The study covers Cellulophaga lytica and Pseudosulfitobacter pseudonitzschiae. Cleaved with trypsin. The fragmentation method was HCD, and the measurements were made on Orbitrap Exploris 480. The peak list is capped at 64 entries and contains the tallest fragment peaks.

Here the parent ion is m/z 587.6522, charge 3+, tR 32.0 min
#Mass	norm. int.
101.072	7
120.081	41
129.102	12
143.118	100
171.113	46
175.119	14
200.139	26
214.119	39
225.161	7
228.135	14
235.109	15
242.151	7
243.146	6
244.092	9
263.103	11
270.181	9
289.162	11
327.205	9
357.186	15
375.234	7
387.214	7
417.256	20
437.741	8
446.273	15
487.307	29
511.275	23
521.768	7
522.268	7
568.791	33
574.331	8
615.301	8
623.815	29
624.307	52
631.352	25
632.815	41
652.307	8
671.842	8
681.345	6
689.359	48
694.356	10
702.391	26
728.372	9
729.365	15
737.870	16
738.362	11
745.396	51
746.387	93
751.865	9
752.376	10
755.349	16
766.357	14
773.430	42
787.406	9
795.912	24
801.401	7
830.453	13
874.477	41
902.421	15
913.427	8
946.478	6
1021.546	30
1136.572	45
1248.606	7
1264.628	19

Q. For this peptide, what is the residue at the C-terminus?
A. R, arginine.

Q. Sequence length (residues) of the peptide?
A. Number of residues: 16.

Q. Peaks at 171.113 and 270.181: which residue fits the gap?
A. The gap is 99.068, which matches valine (V), residue mass 99.068.

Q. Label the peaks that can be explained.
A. y1 +R (175.12); y2 +N (289.16); y3 +K (417.26); y6 +DGI (702.39); y7 +A (773.43); y7^2 (387.21); y8 +T (874.48); y8^2 (437.74); y9 +F (1021.55); y9^2 (511.28); y10 +D (1136.57); y10^2 (568.79); y11 +Q (1264.63); y11^2 (632.82); y12^2 +L (689.36); y13^2 +N (746.39); y14^2 +V (795.91); b2 +GI (171.11); b3 +V (270.18); y11-H2O^2 (623.82); y11-NH3^2 (624.31); y13-NH3^2 (737.87); y14-NH3^2 (787.41); b14-NH3^2 (728.37); a2 (143.12); int(NL-CO) (200.14); int(VN) (214.12); int(NL) (228.14); int(DF-CO) (235.11); int(LQ) (242.15); int(QD) (244.09); int(DF) (263.10); int(IVN) (327.21); immonium Q (101.07); immonium F (120.08)

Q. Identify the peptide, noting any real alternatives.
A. GIVNLQDFTADGIKNR - confident
Probably mixed in: NKNPWDFINGQATVR (3+, m/z 587.30): b2 (243.15); b3 (357.19); y3 (375.23); y4 (446.27); y5 (574.33); y6 (631.35); y7 (745.40); b6 (755.35); b7 (902.42)